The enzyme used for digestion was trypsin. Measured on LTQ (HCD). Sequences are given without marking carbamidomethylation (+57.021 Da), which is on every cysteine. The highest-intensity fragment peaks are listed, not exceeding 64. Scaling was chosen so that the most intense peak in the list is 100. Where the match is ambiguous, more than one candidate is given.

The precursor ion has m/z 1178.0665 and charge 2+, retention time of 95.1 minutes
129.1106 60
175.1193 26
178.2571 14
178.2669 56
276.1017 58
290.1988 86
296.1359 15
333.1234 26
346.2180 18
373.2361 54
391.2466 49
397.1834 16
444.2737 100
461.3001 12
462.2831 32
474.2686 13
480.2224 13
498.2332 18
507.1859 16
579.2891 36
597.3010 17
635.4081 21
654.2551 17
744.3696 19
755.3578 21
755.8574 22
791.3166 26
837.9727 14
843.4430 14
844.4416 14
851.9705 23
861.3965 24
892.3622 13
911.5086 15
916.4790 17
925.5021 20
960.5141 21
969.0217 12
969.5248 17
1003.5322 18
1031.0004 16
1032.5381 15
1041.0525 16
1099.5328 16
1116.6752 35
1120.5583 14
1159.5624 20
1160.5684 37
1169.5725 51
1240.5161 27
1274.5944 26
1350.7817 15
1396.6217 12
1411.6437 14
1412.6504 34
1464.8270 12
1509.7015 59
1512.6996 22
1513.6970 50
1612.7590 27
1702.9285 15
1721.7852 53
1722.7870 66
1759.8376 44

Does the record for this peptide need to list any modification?
No reportable modification.

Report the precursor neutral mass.
2354.118 Da. Working: subtract the proton mass 1.00728 from the m/z, then multiply by 2.

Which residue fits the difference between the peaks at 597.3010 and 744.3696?
The residue mass of phenylalanine (F) is 147.0684, which matches the gap of 147.0686.

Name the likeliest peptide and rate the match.
1) TGHTTVFVTHDQDEALELADR | 99%

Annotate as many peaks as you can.
579.2891: b6-H2O
1274.5944: y11
175.1193: y1
1512.6996: y13
1159.5624: y10
744.3696: b7
498.2332: b5
597.3010: b6
916.4790: y8
397.1834: b4
296.1359: b3
1411.6437: y12
844.4416: b8 M+1
843.4430: b8
474.2686: y4
480.2224: b5-H2O

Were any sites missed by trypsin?
None present.

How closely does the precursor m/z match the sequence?
We calculate m/z 1178.0642, so the error is +1.9 ppm.

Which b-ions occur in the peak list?
b3, b4, b5, b6, b7 and b8.